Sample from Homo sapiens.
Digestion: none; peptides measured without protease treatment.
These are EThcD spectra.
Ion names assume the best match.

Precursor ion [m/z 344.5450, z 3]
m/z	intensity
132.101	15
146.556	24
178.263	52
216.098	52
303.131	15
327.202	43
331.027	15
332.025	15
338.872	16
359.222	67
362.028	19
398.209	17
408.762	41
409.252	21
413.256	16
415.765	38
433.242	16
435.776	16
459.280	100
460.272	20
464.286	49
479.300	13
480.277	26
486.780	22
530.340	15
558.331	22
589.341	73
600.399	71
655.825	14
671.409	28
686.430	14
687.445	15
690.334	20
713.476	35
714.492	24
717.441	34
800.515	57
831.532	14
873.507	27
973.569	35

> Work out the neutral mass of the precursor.
1030.613 Da, found by subtracting 1.00728 from the m/z and multiplying the difference by 3.

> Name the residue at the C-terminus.
Residue: leucine or isoleucine (L/I).

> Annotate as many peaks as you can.
y1 132.101
b2 216.098
b3 303.131
prec-NH3(3+) 338.872
c6(2+) 359.222
b4-H2O 398.209
y7(2+) 408.762
c7(2+) 415.765
c4 433.242
c8(2+) 459.280
y8-NH3(2+) 464.286
c5 589.341
z5 600.399
z6 713.476
z6+H 714.492
c6 717.441
z7 800.515

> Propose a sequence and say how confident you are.
1. SQSLRKLSL, probability 0.99

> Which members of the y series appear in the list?
y1 and y7.

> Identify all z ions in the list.
z5, z6 and z7.